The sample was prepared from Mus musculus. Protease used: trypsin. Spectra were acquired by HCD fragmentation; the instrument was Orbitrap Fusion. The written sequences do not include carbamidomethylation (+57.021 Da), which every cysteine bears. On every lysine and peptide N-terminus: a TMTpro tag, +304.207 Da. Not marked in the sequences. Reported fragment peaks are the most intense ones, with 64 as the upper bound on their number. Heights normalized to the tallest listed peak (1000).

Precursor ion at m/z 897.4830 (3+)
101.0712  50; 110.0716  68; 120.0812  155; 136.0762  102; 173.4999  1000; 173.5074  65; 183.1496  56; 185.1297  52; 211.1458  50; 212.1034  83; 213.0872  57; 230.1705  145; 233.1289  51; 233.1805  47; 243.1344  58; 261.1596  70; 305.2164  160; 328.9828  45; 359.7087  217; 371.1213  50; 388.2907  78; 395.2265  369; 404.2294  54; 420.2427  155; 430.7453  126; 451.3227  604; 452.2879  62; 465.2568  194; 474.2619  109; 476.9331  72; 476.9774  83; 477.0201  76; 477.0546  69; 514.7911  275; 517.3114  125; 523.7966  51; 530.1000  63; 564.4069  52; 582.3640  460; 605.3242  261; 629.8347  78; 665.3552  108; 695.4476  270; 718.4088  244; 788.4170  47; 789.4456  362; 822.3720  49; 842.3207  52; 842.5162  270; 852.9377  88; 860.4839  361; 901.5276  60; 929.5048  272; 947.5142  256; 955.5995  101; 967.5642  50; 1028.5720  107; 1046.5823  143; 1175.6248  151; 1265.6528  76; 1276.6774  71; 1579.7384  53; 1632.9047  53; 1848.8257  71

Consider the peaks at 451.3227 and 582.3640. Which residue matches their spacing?
That is a gap of 131.0413, so it matches methionine (M) (residue mass 131.0405).

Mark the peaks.
y1: 451.32
y2: 582.36
y3: 695.45
y4: 842.52
y5: 955.60
b1: 420.24
b3: 605.32
b4: 718.41
b5: 789.45
b6: 860.48
b7: 947.51
b8: 1046.58
b9: 1175.62
b10: 1276.68
b7-H2O: 929.50
b8-H2O: 1028.57
internal LA: 185.13
internal EL: 243.13
internal LF: 261.16
imm Q: 101.07
imm F: 120.08
tag ion: 305.22

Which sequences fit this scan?
  N(+0.98)GQLAASVETAGDSELFLMK [very high, 99%]

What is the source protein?
Fascin (Fscn1, Q61553), residues 360 to 379.